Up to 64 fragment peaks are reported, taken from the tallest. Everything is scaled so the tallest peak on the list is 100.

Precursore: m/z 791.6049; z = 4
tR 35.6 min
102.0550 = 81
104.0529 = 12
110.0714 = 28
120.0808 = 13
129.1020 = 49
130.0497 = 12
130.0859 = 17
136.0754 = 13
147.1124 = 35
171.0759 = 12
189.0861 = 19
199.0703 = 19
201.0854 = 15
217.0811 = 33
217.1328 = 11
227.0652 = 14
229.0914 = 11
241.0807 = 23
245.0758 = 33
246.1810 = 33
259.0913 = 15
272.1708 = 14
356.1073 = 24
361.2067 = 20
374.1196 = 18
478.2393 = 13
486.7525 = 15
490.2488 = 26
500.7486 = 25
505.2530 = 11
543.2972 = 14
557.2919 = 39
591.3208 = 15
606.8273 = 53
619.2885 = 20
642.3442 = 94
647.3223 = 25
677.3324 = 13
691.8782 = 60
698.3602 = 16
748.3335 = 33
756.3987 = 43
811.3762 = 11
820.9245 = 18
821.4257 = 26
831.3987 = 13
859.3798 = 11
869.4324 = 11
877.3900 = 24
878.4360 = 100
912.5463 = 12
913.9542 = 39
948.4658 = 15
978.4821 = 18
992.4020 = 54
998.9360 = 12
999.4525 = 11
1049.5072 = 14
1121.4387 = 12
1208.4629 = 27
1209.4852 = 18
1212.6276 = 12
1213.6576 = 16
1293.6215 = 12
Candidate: SGPVHISGQHLVAVEEDAESEDEEEEDVK
Conf.: high
Other candidates: none
Mods: none | Elemental formula: C131H203N35O56 | Precursor mass error: -6.6 ppm | Explained intensity: 77% | Bond coverage: 20 of 28 | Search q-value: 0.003 | Cleavage: one end was not made by the enzyme | Residues whose order the peaks leave open: S1-H5, S7-H10, D22-E23
Explained peaks: 102.06 immonium E, 110.07 immonium H, 129.10 y1-18, 130.09 y1-17, 147.11 y1, 189.09 ES-28 internal, 199.07 ES-18 internal, 201.09 AE internal, 217.08 ES internal, 227.07 ED-18 internal, 241.08 EE-18 internal, 245.08 ED internal, 246.18 y2, 259.09 EE internal, 356.11 EED-18 internal, 361.21 y3, 374.12 EED internal, 478.24 b5, 490.25 y4, 500.75 b10(2+), 557.29 b11(2+), 591.32 b6, 606.83 b12(2+), 619.29 y5, 642.34 b13(2+), 691.88 b14(2+), 748.33 y6, 756.40 b15(2+), 820.92 b16(2+), 821.43 b16(2+) iso1, 869.43 b17-18(2+), 878.44 b17(2+), 913.95 b18(2+), 978.48 b19(2+), 992.40 y8, 1121.44 y9, 1208.46 y10, 1212.63 b12

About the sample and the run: Organism: Homo sapiens. Protease: trypsin. Mass spectrometer: Orbitrap Exploris 240. Fragmentation method: HCD.